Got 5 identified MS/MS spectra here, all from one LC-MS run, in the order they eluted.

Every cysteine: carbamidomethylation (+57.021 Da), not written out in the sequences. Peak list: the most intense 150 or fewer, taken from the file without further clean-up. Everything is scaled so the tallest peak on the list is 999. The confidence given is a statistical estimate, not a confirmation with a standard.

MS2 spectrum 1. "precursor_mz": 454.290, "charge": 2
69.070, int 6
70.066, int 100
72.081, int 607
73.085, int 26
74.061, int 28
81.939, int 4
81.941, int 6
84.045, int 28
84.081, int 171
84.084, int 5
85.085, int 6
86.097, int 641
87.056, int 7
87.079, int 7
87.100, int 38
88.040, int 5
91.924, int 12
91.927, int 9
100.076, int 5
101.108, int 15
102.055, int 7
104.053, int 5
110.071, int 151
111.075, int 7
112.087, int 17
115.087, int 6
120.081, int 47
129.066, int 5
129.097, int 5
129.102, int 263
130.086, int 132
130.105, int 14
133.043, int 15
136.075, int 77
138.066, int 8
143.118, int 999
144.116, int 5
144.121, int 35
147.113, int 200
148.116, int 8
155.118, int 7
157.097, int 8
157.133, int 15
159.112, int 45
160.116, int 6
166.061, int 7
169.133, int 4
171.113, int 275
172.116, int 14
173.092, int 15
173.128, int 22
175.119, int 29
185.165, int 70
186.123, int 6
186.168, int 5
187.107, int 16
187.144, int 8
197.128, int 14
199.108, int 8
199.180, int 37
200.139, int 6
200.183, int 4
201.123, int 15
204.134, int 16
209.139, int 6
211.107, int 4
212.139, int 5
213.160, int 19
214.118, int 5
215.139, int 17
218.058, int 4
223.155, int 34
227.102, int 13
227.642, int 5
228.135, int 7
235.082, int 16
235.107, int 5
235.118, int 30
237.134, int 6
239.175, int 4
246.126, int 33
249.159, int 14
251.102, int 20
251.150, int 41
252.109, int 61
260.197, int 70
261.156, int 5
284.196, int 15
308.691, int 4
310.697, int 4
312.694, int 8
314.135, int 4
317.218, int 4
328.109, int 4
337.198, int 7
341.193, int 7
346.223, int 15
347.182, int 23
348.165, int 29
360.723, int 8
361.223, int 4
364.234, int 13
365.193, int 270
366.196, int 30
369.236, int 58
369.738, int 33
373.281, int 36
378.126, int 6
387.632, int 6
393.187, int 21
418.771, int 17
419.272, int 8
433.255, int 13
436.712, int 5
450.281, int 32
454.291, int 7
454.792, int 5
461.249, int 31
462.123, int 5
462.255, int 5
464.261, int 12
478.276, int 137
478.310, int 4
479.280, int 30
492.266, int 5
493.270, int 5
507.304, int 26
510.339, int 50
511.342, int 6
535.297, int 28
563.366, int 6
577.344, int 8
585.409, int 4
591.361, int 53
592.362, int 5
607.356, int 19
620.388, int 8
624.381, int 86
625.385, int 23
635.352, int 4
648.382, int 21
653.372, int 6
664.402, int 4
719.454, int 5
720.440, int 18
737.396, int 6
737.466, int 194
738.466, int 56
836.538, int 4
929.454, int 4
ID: AVLNHILK [99%]
Annotation:
147.113: y1
260.197: y2
373.281: y3
510.339: y4
624.381: y5
312.694: y5++
737.466: y6
369.236: y6++
836.538: y7
418.771: y7++
171.113: b2
284.196: b3
535.297: b5
648.382: b6
129.102: y1-H2O
130.086: y1-NH3
607.356: y5-NH3
720.440: y6-NH3
360.723: y6-NH3++
143.118: a2
507.304: a5
620.388: a6
454.291: precursor++
185.165: VL-CO internal
200.139: LN-CO internal
213.160: VL internal
223.155: HI-CO internal
228.135: LN internal
251.150: HI internal
252.109: NH internal
364.234: HIL internal
365.193: LNH internal
464.261: VLNH internal
478.276: LNHI internal
72.081: Imm-V
84.081: Imm-K-NH3
86.097: Imm-L/I
87.056: Imm-N
101.108: Imm-K
110.071: Imm-H
73.085: Imm-V isotope
85.085: Imm-K-NH3 isotope
87.100: Imm-L/I isotope
111.075: Imm-H isotope
130.105: y1-H2O isotope
144.121: a2 isotope
148.116: y1 isotope
172.116: b2 isotope
186.168: VL-CO internal isotope
361.223: y6-NH3++ isotope
366.196: LNH internal isotope
369.738: y6++ isotope
419.272: y7++ isotope
454.792: precursor++ isotope
479.280: LNHI internal isotope
511.342: y4 isotope
625.385: y5 isotope
738.466: y6 isotope

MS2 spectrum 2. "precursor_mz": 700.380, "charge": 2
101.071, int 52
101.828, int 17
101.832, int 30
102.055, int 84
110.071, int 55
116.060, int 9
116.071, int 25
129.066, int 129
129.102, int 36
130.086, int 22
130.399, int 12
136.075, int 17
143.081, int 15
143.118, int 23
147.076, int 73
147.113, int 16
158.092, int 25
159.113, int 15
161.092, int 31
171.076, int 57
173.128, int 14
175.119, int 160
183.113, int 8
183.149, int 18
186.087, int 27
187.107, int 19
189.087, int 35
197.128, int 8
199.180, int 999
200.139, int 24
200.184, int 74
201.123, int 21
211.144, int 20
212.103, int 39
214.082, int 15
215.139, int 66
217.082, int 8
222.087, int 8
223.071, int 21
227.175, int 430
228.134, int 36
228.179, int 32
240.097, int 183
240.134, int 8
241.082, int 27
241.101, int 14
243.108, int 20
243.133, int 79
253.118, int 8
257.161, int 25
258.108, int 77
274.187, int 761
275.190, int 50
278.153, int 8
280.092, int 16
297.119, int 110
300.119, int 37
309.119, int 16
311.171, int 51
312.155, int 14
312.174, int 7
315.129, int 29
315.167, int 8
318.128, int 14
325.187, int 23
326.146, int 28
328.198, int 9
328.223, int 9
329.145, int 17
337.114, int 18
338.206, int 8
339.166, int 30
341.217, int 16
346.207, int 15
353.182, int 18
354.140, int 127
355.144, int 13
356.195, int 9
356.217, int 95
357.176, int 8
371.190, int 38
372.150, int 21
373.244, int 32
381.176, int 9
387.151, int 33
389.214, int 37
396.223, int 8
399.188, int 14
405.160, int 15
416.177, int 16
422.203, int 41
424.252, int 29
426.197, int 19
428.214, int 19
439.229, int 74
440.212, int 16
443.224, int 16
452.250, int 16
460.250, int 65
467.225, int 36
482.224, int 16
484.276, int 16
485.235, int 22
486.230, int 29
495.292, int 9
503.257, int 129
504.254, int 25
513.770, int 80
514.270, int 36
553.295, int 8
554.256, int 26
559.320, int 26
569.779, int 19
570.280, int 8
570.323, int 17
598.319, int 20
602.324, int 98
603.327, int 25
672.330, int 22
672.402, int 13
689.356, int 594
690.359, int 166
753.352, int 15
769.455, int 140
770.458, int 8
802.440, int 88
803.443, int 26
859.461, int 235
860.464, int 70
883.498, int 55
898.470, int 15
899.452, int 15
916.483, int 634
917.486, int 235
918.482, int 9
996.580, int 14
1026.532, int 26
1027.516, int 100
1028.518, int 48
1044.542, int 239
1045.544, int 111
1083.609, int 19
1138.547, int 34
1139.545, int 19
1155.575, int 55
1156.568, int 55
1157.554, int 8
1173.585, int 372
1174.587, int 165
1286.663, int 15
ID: LIEQGGISVNDVR [99%]
Annotation:
175.119: y1
274.187: y2
389.214: y3
503.257: y4
602.324: y5
689.356: y6
802.440: y7
859.461: y8
916.483: y9
1044.542: y10
1173.585: y11
1286.663: y12
227.175: b2
356.217: b3
484.276: b4
598.319: b6
158.092: y1-NH3
257.161: y2-NH3
486.230: y4-NH3
672.330: y6-NH3
898.470: y9-H2O
899.452: y9-NH3
1026.532: y10-H2O
1027.516: y10-NH3
513.770: y10-H2O++
1155.575: y11-H2O
1156.568: y11-NH3
338.206: b3-H2O
199.180: a2
328.223: a3
570.323: a6
159.113: SV-CO internal
173.128: IS-CO internal
183.113: IS-H2O internal
186.087: QG internal
187.107: SV internal
201.123: IS internal
215.139: IE-CO internal
228.134: GGI internal
240.097: EQ-H2O internal
243.108: QGG internal
243.133: IE internal
258.108: EQ internal
297.119: EQG-H2O internal
315.129: EQG internal
315.167: GGIS internal
329.145: VND internal
353.182: IEQ-H2O internal
356.195: QGGI internal
371.190: IEQ internal
372.150: EQGG internal
416.177: SVND internal
428.214: IEQG internal
101.071: Imm-Q
102.055: Imm-E
200.184: a2 isotope
228.179: b2 isotope
241.101: EQ-H2O internal isotope
275.190: y2 isotope
514.270: y10-H2O++ isotope
603.327: y5 isotope
690.359: y6 isotope
803.443: y7 isotope
860.464: y8 isotope
917.486: y9 isotope
918.482: y9 2nd isotope
1028.518: y10-NH3 isotope
1045.544: y10 isotope
1174.587: y11 isotope
Looks chimeric with: STESLNPLVNAQK (2+, m/z 700.87): y1 147.113, b2 189.087, b3 318.128, y3 346.207, b4 405.160, y4 460.250, y5 559.320, y6 672.402, y7 769.455, y8 883.498, y9 996.580, y10 1083.609

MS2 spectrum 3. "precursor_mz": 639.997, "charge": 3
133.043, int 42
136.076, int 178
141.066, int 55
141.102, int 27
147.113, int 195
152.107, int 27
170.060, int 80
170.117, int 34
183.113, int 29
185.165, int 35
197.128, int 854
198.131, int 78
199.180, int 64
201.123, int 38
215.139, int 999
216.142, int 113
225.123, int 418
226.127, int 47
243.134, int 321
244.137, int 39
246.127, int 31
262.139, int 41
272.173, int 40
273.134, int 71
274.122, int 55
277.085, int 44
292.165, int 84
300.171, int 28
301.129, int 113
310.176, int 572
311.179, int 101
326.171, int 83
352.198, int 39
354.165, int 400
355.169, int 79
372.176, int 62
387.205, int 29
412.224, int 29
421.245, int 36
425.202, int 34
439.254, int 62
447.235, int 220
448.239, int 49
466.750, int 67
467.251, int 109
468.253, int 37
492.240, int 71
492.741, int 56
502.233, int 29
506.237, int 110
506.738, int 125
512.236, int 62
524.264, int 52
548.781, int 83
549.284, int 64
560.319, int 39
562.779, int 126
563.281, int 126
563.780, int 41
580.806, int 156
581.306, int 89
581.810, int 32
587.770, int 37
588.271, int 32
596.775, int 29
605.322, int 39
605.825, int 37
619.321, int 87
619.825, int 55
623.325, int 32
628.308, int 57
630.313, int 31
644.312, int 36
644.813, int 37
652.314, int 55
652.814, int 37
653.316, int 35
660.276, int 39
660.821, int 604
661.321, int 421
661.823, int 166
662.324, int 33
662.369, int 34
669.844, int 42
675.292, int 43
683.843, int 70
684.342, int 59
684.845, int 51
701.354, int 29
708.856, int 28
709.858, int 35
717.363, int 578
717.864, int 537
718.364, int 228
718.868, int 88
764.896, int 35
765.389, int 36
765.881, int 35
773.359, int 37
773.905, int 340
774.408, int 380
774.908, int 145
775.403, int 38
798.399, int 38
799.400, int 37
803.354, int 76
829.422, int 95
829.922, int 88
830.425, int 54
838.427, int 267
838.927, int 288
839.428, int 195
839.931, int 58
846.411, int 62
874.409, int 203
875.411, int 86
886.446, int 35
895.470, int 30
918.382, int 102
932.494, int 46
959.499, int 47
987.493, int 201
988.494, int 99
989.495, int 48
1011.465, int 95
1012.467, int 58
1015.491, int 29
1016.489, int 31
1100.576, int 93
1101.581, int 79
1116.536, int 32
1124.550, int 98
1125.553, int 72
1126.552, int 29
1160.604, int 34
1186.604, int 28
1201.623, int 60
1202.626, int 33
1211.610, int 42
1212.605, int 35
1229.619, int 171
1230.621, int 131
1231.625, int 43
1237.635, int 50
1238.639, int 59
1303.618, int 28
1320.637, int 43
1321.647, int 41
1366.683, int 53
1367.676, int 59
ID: ELELLCLDRDTLHYK [99%]
Annotation:
147.113: y1
310.176: y2
447.235: y3
560.319: y4
932.494: y7
466.750: y7++
524.264: y8++
1160.604: y9
580.806: y9++
1320.637: y10
660.821: y10++
717.363: y11++
773.905: y12++
838.427: y13++
243.134: b2
372.176: b3
292.165: y2-H2O
1303.618: y10-NH3
652.314: y10-NH3++
708.856: y11-NH3++
764.896: y12-H2O++
765.389: y12-NH3++
829.422: y13-H2O++
225.123: b2-H2O
354.165: b3-H2O
467.251: b4-H2O
563.281: b9-NH3++
215.139: a2
246.127: LC-CO internal
273.134: HY-CO internal
274.122: LC internal
301.129: HY internal
352.198: TLH internal
387.205: LLC internal
502.233: LCLD internal
133.043: Imm-C(cam)
136.076: Imm-Y
216.142: a2 isotope
226.127: b2-H2O isotope
244.137: b2 isotope
311.179: y2 isotope
355.169: b3-H2O isotope
448.239: y3 isotope
468.253: b4-H2O isotope
563.780: b9-NH3++ isotope
581.306: y9++ isotope
581.810: y9++ 2nd isotope
652.814: y10-NH3++ isotope
653.316: y10-NH3++ 2nd isotope
661.321: y10++ isotope
661.823: y10++ 2nd isotope
662.324: y10++ 3rd isotope
717.864: y11++ isotope
718.364: y11++ 2nd isotope
718.868: y11++ 3rd isotope
774.408: y12++ isotope
774.908: y12++ 2nd isotope
775.403: y12++ 3rd isotope
829.922: y13-H2O++ isotope
830.425: y13-H2O++ 2nd isotope
838.927: y13++ isotope
839.428: y13++ 2nd isotope
839.931: y13++ 3rd isotope
1321.647: y10 isotope
Looks chimeric with: IWDNVM[Oxidation]EVDGAYSYDK (3+, m/z 640.95): y2 262.139, b2 300.171, y3 425.202, y4 512.236, b5 628.308, y7 803.354, y8 918.382

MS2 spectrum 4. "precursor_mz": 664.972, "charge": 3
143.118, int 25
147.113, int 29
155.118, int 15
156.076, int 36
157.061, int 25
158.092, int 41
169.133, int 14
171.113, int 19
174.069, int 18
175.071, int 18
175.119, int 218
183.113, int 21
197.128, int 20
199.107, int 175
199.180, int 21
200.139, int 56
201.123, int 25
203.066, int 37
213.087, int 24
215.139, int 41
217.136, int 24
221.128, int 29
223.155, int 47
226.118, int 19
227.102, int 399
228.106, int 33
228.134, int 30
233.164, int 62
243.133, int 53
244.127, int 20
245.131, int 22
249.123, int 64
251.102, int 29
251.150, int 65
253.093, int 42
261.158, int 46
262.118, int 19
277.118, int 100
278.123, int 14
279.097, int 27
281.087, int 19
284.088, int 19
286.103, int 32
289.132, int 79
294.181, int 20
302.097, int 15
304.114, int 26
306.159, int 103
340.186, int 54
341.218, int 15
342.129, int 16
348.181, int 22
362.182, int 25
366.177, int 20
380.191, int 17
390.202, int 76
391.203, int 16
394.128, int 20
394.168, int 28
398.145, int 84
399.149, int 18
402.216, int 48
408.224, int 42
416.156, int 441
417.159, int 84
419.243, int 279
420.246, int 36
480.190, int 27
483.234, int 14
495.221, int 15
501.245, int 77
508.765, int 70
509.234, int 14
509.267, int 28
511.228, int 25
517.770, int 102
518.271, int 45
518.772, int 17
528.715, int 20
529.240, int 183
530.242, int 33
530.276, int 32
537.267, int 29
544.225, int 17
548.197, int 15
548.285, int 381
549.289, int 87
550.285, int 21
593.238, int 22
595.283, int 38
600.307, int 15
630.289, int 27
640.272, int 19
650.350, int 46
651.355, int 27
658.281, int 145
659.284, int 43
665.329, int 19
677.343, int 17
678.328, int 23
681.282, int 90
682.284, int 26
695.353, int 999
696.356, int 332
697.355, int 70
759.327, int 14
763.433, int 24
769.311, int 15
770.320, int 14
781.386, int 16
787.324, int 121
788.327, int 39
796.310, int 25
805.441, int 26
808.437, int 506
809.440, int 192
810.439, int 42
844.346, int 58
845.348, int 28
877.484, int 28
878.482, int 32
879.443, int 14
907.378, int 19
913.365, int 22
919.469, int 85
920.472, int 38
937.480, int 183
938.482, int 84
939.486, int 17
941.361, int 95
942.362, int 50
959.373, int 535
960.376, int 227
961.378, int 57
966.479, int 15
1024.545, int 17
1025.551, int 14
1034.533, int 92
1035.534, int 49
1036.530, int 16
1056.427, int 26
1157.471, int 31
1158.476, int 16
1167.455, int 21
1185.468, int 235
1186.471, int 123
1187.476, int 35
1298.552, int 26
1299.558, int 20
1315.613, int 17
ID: YDHIEEGDPEIFELMR [99%]
Annotation:
175.119: y1
306.159: y2
419.243: y3
548.285: y4
695.353: y5
348.181: y5++
808.437: y6
937.480: y7
1034.533: y8
517.770: y8++
279.097: b2
416.156: b3
529.240: b4
658.281: b5
787.324: b6
394.168: b6++
844.346: b7
959.373: b8
480.190: b8++
1056.427: b9
528.715: b9++
1185.468: b10
593.238: b10++
1298.552: b11
158.092: y1-NH3
289.132: y2-NH3
402.216: y3-NH3
530.276: y4-H2O
677.343: y5-H2O
678.328: y5-NH3
919.469: y7-H2O
508.765: y8-H2O++
595.283: y10-NH3++
398.145: b3-H2O
511.228: b4-H2O
640.272: b5-H2O
769.311: b6-H2O
941.361: b8-H2O
1167.455: b10-H2O
251.102: a2
501.245: a4
630.289: a5
759.327: a6
1157.471: a10
199.107: PE-CO internal
213.087: DP internal
215.139: IE-CO internal
217.136: LM-CO internal
223.155: HI-CO internal
227.102: PE internal
233.164: IF-CO internal
243.133: IE internal
245.131: LM internal
249.123: FE-CO internal
251.150: HI internal
253.093: DH internal
261.158: IF internal
277.118: FE internal
284.088: EGD-H2O internal
302.097: EGD internal
340.186: PEI internal
342.129: DPE internal
362.182: HIE-H2O internal
366.177: DHI internal
380.191: HIE internal
390.202: EIF internal
399.149: EGDP internal
495.221: DHIE internal
509.234: HIEE internal
228.106: PE internal isotope
278.123: FE internal isotope
391.203: EIF internal isotope
417.159: b3 isotope
420.246: y3 isotope
509.267: y8-H2O++ isotope
518.271: y8++ isotope
518.772: y8++ 2nd isotope
530.242: b4 isotope
549.289: y4 isotope
659.284: b5 isotope
696.356: y5 isotope
697.355: y5 2nd isotope
770.320: b6-H2O isotope
788.327: b6 isotope
809.440: y6 isotope
810.439: y6 2nd isotope
845.348: b7 isotope
920.472: y7-H2O isotope
938.482: y7 isotope
939.486: y7 2nd isotope
942.362: b8-H2O isotope
960.376: b8 isotope
961.378: b8 2nd isotope
1035.534: y8 isotope
1036.530: y8 2nd isotope
1158.476: a10 isotope
1186.471: b10 isotope
1187.476: b10 2nd isotope
1299.558: b11 isotope

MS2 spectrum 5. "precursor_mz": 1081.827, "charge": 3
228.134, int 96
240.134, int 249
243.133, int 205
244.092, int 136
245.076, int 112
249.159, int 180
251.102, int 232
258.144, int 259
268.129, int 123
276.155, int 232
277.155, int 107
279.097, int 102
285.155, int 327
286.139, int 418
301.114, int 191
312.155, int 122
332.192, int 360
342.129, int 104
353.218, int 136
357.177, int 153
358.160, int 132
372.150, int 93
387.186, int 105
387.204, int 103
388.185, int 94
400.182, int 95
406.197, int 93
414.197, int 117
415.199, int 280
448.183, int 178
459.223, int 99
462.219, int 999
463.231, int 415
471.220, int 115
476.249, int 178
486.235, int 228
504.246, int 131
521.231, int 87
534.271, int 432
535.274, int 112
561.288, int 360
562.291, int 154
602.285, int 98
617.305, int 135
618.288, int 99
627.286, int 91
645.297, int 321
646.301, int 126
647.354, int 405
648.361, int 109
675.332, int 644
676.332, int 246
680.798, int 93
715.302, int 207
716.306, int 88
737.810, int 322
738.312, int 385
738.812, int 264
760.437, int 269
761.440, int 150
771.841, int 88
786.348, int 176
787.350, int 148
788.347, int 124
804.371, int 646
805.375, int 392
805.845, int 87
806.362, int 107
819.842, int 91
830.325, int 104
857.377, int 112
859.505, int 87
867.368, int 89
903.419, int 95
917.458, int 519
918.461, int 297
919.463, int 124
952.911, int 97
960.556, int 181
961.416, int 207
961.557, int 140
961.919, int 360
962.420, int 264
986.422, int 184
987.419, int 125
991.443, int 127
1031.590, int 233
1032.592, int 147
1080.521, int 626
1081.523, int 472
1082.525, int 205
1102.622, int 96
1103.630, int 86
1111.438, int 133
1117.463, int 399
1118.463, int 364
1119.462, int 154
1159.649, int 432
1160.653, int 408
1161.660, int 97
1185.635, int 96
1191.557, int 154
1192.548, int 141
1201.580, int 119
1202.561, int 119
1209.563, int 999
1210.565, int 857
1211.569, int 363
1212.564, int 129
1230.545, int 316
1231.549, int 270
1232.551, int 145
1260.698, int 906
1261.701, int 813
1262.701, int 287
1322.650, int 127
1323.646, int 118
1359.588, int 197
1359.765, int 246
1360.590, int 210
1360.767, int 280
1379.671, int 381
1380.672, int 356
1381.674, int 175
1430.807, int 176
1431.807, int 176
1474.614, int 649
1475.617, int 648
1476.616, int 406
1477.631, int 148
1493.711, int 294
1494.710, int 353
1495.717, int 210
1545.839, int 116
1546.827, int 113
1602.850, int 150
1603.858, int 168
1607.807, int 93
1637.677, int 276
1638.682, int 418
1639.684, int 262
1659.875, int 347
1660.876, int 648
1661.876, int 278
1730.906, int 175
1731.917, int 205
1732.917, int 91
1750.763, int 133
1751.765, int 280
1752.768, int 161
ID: YSLGSHPDEMIEDYLNGIEYLENVGEEK [99%]
Annotation:
276.155: y2
462.219: y4
561.288: y5
675.332: y6
804.371: y7
917.458: y8
1209.563: y10
1322.650: y11
1379.671: y12
1493.711: y13
251.102: b2
645.297: b6
857.377: b8
986.422: b9
1117.463: b10
1230.545: b11
1359.588: b12
1474.614: b13
737.810: b13++
1637.677: b14
1750.763: b15
961.416: b17++
258.144: y2-H2O
387.186: y3-H2O
1191.557: y10-H2O
627.286: b6-H2O
952.911: b17-NH3++
617.305: a6
268.129: VGE-H2O internal
285.155: LNG internal
286.139: VGE internal
342.129: PDE internal
357.177: LEN internal
358.160: IED internal
388.185: IEY-H2O internal
400.182: ENVG internal
406.197: IEY internal
414.197: NGIE internal
562.291: y5 isotope
646.301: b6 isotope
676.332: y6 isotope
738.312: b13++ isotope
738.812: b13++ 2nd isotope
805.375: y7 isotope
918.461: y8 isotope
919.463: y8 2nd isotope
961.919: b17++ isotope
962.420: b17++ 2nd isotope
987.419: b9 isotope
1118.463: b10 isotope
1119.462: b10 2nd isotope
1210.565: y10 isotope
1211.569: y10 2nd isotope
1212.564: y10 3rd isotope
1231.549: b11 isotope
1232.551: b11 2nd isotope
1323.646: y11 isotope
1360.590: b12 isotope
1380.672: y12 isotope
1381.674: y12 2nd isotope
1475.617: b13 isotope
1476.616: b13 2nd isotope
1477.631: b13 3rd isotope
1494.710: y13 isotope
1495.717: y13 2nd isotope
1638.682: b14 isotope
1639.684: b14 2nd isotope

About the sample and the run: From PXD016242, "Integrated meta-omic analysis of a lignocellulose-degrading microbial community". Sample conditions: organism: SEM1b microbial consortium (Ruminiclostridium thermocellum, Coprothermobacter proteolyticus, Methanothermobacter thermautotrophicus and others); material: cells from culture; medium: spruce cellulose medium; time: 13 h. Digestion enzyme: trypsin. Spectra were recorded on Q Exactive using HCD fragmentation.